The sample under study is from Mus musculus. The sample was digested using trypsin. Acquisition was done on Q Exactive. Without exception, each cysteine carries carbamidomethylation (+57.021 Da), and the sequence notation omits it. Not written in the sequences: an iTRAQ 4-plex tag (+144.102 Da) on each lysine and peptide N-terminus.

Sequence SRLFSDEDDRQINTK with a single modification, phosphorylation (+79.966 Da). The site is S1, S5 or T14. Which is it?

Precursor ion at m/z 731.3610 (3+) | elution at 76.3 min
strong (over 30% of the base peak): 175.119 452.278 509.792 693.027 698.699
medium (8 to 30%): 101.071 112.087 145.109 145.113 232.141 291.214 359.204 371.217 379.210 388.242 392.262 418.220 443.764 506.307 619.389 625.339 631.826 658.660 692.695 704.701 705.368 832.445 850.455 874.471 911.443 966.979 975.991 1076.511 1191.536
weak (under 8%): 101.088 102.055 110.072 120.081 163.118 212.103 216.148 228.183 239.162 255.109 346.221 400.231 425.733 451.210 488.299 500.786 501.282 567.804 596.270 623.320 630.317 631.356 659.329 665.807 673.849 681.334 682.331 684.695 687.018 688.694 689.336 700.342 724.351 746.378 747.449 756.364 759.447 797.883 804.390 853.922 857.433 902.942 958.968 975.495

The observation of b1 at 232.141 and b2 at 388.242 is consistent with S5 and inconsistent with S1. The assignment to S5 agrees with y6(2+) at 452.278, y3 at 506.307 and y7(2+) at 509.792, while the assignment to T14 does not. SRLFS[+79.9663]DEDDRQINTK, with S5 as the site.

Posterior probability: 99%
Fragment annotation: 101.07 = Q immonium, 102.06 = E immonium, 112.09 = R-NH3 immonium, 120.08 = F immonium, 145.11 = intact tag, 232.14 = b1, 291.21 = y1, 371.22 = b2-NH3, 388.24 = b2, 392.26 = y2, 443.76 = y6-NH3(2+), 452.28 = y6(2+), 488.30 = y3-H2O, 500.79 = y7-H2O(2+), 501.28 = y7-NH3(2+), 506.31 = y3, 509.79 = y7(2+), 596.27 = b9-H3PO4(2+), 619.39 = y4, 631.83 = y9(2+), 689.34 = y10(2+), 698.70 = p-H3PO4(3+), 747.45 = y5, 832.45 = b6-H3PO4, 853.92 = y13-H3PO4(2+), 1076.51 = b8-H3PO4, 1191.54 = b9-H3PO4